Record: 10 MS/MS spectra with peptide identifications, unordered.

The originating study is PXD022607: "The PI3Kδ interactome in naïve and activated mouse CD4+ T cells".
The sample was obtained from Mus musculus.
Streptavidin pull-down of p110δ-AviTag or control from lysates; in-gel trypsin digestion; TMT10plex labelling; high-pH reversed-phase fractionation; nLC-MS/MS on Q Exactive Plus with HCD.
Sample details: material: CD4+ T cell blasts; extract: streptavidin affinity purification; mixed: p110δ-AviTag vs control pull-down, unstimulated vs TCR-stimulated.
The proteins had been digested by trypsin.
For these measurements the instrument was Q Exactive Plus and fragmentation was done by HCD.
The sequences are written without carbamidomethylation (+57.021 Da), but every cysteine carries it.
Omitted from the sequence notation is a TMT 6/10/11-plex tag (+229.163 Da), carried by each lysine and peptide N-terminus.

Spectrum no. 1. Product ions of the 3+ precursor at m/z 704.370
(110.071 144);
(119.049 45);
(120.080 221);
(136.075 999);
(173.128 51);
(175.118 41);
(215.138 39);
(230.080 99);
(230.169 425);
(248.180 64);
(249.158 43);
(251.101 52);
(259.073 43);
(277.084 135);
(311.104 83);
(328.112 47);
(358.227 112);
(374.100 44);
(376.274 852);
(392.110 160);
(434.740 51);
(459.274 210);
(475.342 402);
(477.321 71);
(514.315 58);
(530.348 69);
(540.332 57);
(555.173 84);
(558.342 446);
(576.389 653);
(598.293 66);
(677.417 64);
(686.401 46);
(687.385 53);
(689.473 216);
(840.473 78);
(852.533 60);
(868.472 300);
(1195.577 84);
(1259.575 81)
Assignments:
- 376.274: y1 +K
- 475.342: y2 +V
- 576.389: y3 +T
- 689.473: y4 +L
- 852.533: y5 +Y
- 358.227: b1 +Q
- 459.274: b2 +T
- 558.342: b3 +V
- 868.472: b5 +FY
- 1259.575: b8 +M[+15.9949]ED
- 540.332: b3-H2O
- 1195.577: b8-CH4SO
- 530.348: a3
- 840.473: a5
- 215.138: internal LT
- 259.073: internal M[+15.9949]E-H2O
- 277.084: internal M[+15.9949]E
- 311.104: internal YM[+15.9949]
- 374.100: internal M[+15.9949]ED-H2O
- 392.110: internal M[+15.9949]ED
- 555.173: internal YM[+15.9949]ED
- 120.080: imm F
- 136.075: imm Y
- 230.169: tag ion
Hits: {"QTVFYM[+15.9949]EDYLTVK": "99%"}

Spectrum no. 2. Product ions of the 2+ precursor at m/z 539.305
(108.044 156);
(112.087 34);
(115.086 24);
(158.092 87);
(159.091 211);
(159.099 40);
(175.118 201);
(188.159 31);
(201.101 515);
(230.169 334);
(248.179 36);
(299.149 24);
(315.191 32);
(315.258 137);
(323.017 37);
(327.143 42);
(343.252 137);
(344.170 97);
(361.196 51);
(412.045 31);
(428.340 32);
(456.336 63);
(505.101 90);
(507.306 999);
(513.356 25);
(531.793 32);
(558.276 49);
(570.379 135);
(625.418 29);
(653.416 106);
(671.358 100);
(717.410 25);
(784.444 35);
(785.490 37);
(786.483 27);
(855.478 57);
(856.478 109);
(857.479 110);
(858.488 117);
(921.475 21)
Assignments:
- 175.118: y1 +R
- 361.196: y2 +W
- 343.252: b1 +I
- 456.336: b2 +I
- 513.356: b3 +G
- 570.379: b4 +G
- 717.410: b5 +M[+15.9949]
- 158.092: y1-NH3
- 344.170: y2-NH3
- 558.276: y5-CH4SO
- 671.358: y6-CH4SO
- 653.416: b5-CH4SO
- 315.258: a1
- 428.340: a2
- 507.306: parent-CH4SO++
- 112.087: imm R-NH3
- 159.091: imm W
- 230.169: tag ion
Hits: {"IIGGM[+15.9949]WR": "99%"}

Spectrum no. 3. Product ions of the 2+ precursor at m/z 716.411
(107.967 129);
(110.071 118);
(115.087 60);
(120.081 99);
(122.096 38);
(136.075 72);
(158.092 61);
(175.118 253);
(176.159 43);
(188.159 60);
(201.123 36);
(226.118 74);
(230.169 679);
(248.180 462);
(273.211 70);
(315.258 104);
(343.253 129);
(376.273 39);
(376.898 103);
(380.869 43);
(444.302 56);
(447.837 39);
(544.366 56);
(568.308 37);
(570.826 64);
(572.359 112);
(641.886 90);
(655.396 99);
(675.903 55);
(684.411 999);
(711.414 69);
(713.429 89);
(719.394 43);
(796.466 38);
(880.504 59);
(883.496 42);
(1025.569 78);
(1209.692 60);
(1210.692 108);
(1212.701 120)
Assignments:
- 175.118: y1 +R
- 713.429: y6
- 343.253: b1 +L
- 444.302: b2 +T
- 572.359: b3 +Q
- 719.394: b4 +M[+15.9949]
- 158.092: y1-NH3
- 796.466: y7-CH4SO
- 1025.569: y9-CH4SO
- 655.396: b4-CH4SO
- 880.504: b6-CH4SO
- 315.258: a1
- 544.366: a3
- 684.411: parent-CH4SO++
- 230.169: tag ion
Hits: {"LTQM[+15.9949]PQLSIR": "99%"}

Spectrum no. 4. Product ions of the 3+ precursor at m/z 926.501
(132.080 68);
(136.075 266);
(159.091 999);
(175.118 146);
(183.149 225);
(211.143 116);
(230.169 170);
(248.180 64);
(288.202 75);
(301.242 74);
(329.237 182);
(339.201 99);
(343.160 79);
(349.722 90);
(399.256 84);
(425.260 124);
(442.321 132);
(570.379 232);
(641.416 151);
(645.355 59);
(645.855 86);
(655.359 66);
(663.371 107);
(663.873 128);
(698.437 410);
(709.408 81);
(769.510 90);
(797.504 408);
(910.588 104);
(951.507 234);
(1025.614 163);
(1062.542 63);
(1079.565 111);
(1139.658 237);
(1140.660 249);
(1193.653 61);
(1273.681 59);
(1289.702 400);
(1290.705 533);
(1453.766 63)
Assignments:
- 175.118: y1 +R
- 288.202: y2 +L
- 425.260: y3 +H
- 709.408: y6 +GQV
- 951.507: y9 +GGQ
- 1079.565: y10 +Q
- 1289.702: y12 +PL
- 645.355: y12++
- 329.237: b1 +V
- 442.321: b2 +L
- 570.379: b3 +Q
- 641.416: b4 +A
- 698.437: b5 +G
- 797.504: b6 +V
- 910.588: b7 +L
- 1025.614: b8 +D
- 1139.658: b9 +N
- 1062.542: y10-NH3
- 301.242: a1
- 769.510: a6
- 183.149: internal PL-CO
- 211.143: internal PL
- 339.201: internal PLQ
- 343.160: internal LDN
- 136.075: imm Y
- 159.091: imm W
- 230.169: tag ion
- 645.855: y12++ M+1
- 1140.660: b9 M+1
- 1290.705: y12 M+1
Hits: {"VLQAGVLDNWYPLQGGQGQVHLR": "99%"}

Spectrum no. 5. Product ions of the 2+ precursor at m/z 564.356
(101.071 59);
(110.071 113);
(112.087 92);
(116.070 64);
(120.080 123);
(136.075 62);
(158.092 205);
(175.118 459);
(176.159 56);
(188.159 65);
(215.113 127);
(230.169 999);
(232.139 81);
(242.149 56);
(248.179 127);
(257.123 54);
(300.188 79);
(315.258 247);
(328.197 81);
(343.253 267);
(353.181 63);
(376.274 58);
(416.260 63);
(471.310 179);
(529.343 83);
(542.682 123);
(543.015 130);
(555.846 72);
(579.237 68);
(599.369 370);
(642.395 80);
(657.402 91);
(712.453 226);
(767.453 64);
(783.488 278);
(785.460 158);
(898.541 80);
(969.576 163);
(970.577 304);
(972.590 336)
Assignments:
- 175.118: y1 +R
- 232.139: y2 +G
- 416.260: y4 +AL
- 529.343: y5 +L
- 657.402: y6 +Q
- 785.460: y7 +Q
- 343.253: b1 +L
- 471.310: b2 +Q
- 599.369: b3 +Q
- 712.453: b4 +L
- 783.488: b5 +A
- 158.092: y1-NH3
- 215.113: y2-NH3
- 328.197: y3-NH3
- 315.258: a1
- 555.846: parent-NH3++
- 242.149: internal QL
- 257.123: internal QQ
- 101.071: imm Q
- 112.087: imm R-NH3
- 230.169: tag ion
Hits: {"LQQLALGR": "99%"}

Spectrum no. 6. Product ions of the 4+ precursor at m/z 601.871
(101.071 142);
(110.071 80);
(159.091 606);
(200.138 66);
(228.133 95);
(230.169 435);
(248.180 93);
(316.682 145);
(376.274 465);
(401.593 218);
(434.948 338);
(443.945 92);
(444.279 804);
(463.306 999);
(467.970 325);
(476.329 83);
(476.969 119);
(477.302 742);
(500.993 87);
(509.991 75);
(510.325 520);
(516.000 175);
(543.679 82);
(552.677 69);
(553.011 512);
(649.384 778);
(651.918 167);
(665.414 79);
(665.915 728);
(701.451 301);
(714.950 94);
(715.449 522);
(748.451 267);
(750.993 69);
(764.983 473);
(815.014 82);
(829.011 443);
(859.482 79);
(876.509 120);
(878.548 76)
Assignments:
- 376.274: y1 +K
- 463.306: y2 +S
- 649.384: y3 +W
- 748.451: y4 +V
- 876.509: y5 +Q
- 401.593: b4+++
- 665.915: b5++ +Q
- 444.279: b5+++
- 715.449: b6++ +V
- 477.302: b6+++
- 764.983: b7++ +V
- 510.325: b7+++
- 829.011: b8++ +Q
- 553.011: b8+++
- 878.548: b9++ +V
- 316.682: y3-NH3++
- 859.482: y5-NH3
- 200.138: internal QV-CO
- 228.133: internal QV
- 101.071: imm Q
- 159.091: imm W
- 230.169: tag ion
Hits: {"KKEEQVVQVWSK": "99%"}

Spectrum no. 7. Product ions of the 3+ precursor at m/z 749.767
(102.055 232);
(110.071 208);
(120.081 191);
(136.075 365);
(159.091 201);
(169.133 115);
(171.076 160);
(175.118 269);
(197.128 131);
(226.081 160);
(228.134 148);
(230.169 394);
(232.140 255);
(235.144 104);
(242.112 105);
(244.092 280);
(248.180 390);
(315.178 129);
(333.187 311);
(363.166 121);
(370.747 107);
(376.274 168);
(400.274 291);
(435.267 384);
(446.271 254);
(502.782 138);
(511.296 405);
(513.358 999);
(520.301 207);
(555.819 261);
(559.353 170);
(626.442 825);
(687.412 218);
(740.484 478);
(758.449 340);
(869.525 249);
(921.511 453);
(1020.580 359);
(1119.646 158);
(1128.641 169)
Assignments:
- 175.118: y1 +R
- 232.140: y2 +G
- 333.187: y3 +T
- 446.271: y4 +L
- 559.353: y5 +L
- 687.412: y6 +Q
- 758.449: y7 +A
- 921.511: y8 +Y
- 1020.580: y9 +V
- 1119.646: y10 +V
- 400.274: b2 +GI
- 513.358: b3 +I
- 626.442: b4 +I
- 740.484: b5 +N
- 869.525: b6 +E
- 1128.641: b9 +TSA
- 315.178: y3-H2O
- 226.081: internal NE-H2O
- 228.134: internal IN
- 244.092: internal NE
- 363.166: internal YAQ
- 102.055: imm E
- 136.075: imm Y
- 230.169: tag ion
Hits: {"GIIINETSAVVYAQLLTGR": "99%"}

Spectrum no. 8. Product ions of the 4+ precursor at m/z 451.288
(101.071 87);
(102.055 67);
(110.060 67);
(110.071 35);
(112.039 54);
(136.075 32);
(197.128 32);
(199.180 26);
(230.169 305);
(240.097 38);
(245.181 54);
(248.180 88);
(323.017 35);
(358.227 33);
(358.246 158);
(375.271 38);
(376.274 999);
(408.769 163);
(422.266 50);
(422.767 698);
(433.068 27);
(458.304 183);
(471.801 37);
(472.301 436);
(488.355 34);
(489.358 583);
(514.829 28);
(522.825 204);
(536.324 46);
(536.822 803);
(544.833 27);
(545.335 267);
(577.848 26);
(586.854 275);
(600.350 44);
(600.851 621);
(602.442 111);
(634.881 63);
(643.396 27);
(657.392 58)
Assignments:
- 376.274: y1 +K
- 489.358: y2 +I
- 245.181: y2++
- 602.442: y3 +L
- 358.227: b1 +Q
- 358.246: b2++ +K
- 422.767: b3++ +E
- 472.301: b4++ +V
- 536.822: b5++ +E
- 600.851: b6++ +Q
- 657.392: b7++ +L
- 101.071: imm Q
- 102.055: imm E
- 230.169: tag ion
Hits: {"QKEVEQLIK": "99%"}

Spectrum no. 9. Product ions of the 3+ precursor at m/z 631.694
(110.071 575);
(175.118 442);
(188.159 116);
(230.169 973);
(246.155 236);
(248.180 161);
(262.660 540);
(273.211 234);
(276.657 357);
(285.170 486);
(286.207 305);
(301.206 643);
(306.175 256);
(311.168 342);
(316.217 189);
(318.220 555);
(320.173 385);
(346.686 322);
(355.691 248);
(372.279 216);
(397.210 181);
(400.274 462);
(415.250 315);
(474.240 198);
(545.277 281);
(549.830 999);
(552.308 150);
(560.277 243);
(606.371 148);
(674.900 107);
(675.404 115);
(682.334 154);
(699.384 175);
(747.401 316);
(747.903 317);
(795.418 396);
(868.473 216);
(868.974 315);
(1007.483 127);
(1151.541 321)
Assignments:
- 175.118: y1 +R
- 246.155: y2 +A
- 474.240: y6
- 545.277: y7 +A
- 682.334: y8 +H
- 795.418: y9 +I
- 747.401: y13++
- 301.206: b1 +A
- 400.274: b2 +V
- 549.830: b6++
- 606.371: b7++ +I
- 674.900: b8++ +H
- 273.211: a1
- 372.279: a2
- 699.384: internal PKED
- 110.071: imm H
- 230.169: tag ion
- 675.404: b8++ M+1
- 747.903: y13++ M+1
Hits: {"AVPKEDIHAGGGGAR": "99%"}

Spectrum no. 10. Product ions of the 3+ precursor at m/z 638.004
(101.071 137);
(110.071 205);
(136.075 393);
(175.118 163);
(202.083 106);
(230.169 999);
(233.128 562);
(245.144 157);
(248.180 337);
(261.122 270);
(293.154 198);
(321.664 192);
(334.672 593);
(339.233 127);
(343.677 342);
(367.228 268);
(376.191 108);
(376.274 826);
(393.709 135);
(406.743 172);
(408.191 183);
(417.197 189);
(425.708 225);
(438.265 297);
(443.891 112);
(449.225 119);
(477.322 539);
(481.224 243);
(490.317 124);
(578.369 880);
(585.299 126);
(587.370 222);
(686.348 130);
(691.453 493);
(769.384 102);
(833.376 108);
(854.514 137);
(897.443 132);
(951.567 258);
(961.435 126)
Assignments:
- 376.274: y1 +K
- 477.322: y2 +T
- 578.369: y3 +T
- 691.453: y4 +L
- 854.514: y5 +Y
- 951.567: y6 +P
- 367.228: b1 +H
- 438.265: b2 +A
- 585.299: b3 +M[+15.9949]
- 293.154: b3++
- 686.348: b4 +T
- 343.677: b4++
- 833.376: b5 +M[+15.9949]
- 417.197: b5++
- 961.435: b6 +Q
- 481.224: b6++
- 334.672: b4-H2O++
- 769.384: b5-CH4SO
- 408.191: b5-H2O++
- 897.443: b6-CH4SO
- 339.233: a1
- 233.128: internal PY-CO
- 261.122: internal PY
- 101.071: imm Q
- 110.071: imm H
- 136.075: imm Y
- 230.169: tag ion
Hits: {"HAM[+15.9949]TM[+15.9949]QPYLTTK": "99%"}